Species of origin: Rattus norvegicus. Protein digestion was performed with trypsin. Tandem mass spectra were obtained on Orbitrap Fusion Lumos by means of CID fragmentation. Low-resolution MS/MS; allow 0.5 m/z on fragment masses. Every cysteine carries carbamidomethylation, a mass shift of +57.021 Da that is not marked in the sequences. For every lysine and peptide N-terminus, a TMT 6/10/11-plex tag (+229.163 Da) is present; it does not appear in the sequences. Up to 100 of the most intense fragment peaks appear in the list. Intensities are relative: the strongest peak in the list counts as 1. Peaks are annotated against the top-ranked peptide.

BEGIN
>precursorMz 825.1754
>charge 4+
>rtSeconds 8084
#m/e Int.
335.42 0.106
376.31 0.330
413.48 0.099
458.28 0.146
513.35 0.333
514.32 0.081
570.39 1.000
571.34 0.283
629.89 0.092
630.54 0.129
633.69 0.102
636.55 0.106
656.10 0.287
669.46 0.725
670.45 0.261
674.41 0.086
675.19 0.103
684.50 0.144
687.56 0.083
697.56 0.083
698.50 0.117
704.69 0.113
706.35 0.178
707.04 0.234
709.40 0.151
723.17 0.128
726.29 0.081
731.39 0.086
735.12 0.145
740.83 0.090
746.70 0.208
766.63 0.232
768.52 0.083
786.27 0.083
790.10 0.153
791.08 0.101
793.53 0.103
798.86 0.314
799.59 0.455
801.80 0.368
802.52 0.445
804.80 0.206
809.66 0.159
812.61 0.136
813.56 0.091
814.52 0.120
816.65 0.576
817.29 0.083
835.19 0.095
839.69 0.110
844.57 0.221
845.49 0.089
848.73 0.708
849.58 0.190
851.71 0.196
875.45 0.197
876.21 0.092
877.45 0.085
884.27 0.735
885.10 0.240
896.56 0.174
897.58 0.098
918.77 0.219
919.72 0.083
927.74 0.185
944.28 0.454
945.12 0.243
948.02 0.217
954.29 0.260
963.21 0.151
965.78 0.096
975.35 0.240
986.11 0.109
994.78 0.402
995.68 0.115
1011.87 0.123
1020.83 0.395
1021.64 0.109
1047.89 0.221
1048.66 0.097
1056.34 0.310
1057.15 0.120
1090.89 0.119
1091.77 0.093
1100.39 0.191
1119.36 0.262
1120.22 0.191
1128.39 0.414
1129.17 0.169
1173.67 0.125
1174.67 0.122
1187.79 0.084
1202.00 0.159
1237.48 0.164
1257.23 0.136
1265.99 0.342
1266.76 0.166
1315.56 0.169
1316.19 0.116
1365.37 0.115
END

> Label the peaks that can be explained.
- y(1) +K, 376.31
- y(2) +H, 513.35
- y(3) +G, 570.39
- y(4) +V, 669.46
- y(5) +V, 768.52
- y(7) +AG, 896.56
- y(10) +SGF, 1187.79
- y(14)^2+, 766.63
- y(15)^2+ +A, 801.80
- y(16)^2+ +V, 851.71
- y(18)^2+ +GQ, 944.28
- y(19)^2+ +T, 994.78
- b(2) +ID, 458.28
- b(4) +SE, 674.41
- b(5) +G, 731.39
- b(6) +I, 844.57
- b(9) +SQN, 1173.67
- b(10)^2+ +H, 656.10
- b(11)^2+ +T, 706.35
- b(12)^2+ +G, 735.12
- b(13)^2+ +Q, 798.86
- b(14)^2+ +V, 848.73
- b(15)^2+ +A, 884.27
- b(16)^2+ +S, 927.74
- b(17)^2+ +A, 963.21
- b(18)^2+ +D, 1020.83
- b(19)^2+ +A, 1056.34
- b(21)^2+ +SG, 1128.39
- b(24)^2+ +FAG, 1265.99
- y(11)^2+ or y(18)^3+, 629.89
- y(2) iso1, 514.32
- y(3) iso1, 571.34
- y(4) iso1, 670.45
- b(6) iso1, 845.49
- y(7) iso1, 897.58

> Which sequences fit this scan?
IDSEGISQNHTGQVASADASGFAGVVGHK - almost certain

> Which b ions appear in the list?
b2, b4, b5, b6, b9, b10, b11, b12, b13, b14, b15, b16, b17, b18, b19, b21 and b24.